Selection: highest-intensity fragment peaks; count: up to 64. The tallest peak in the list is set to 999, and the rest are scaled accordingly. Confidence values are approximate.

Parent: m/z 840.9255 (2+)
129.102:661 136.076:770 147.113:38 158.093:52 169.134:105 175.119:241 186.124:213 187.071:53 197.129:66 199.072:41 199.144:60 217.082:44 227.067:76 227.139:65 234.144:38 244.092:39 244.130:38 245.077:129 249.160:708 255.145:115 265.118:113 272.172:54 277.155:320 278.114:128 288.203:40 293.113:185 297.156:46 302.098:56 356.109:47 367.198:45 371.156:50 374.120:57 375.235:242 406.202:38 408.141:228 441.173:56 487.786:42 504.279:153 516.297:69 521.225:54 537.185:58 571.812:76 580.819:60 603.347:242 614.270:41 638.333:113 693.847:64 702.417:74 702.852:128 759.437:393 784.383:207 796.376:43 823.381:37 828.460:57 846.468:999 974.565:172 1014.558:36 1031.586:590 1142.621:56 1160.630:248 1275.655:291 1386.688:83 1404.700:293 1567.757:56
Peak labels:
136.076 imm. Y
158.093 y1-17
175.119 y1
186.124 int. GK
187.071 int. EG
199.072 int. ES-18
199.144 int. VV
217.082 int. ES
227.067 int. ED-18
244.130 int. SGV
245.077 int. ED
249.160 a2
265.118 int. YE-28
277.155 b2
288.203 y2
293.113 int. YE
302.098 int. DEG
356.109 int. EDE-18
374.120 int. EDE
375.235 y3
406.202 b3
408.141 int. YED
487.786 y9^2
504.279 y4
516.297 y10^2
521.225 b4
537.185 int. YEDE
571.812 y11-18^2
580.819 y11^2
603.347 y5
638.333 y12^2
693.847 y13-18^2
702.417 y6
702.852 y13^2
759.437 y7
784.383 y14^2
828.460 y8-18
846.468 y8
974.565 y9
1014.558 y10-17
1031.586 y10
1142.621 y11-18
1160.630 y11
1275.655 y12
1386.688 y13-18
1404.700 y13
1567.757 y14
Likeliest peptide: IYEDEGKSGVVESLR [0.99]
Modified residues: none
Chemical formula: C72H117N19O27
Calculated monoisotopic mass: 1679.8366 Da
Precursor error: -0.1 ppm
Intensity explained: 84%
Bond coverage: 14 of 14
Source protein: LysM domain protein (TDE_0018, Q73RR7)
Location: 146-160
Protein's organism: Treponema denticola
Order not fixed by the main ion series: none

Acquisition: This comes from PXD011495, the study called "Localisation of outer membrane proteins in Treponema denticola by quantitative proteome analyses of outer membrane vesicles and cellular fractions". Sample from Treponema denticola ATCC 35405. SDS-PAGE for 6 min, in-gel trypsin digestion, Orbitrap (Q Exactive) LC-MS/MS, label-free quantification with MaxQuant. Experimental condition: strain: ATCC 35405. The sample was digested using trypsin. Precursors were fragmented using HCD; instrument: Q Exactive.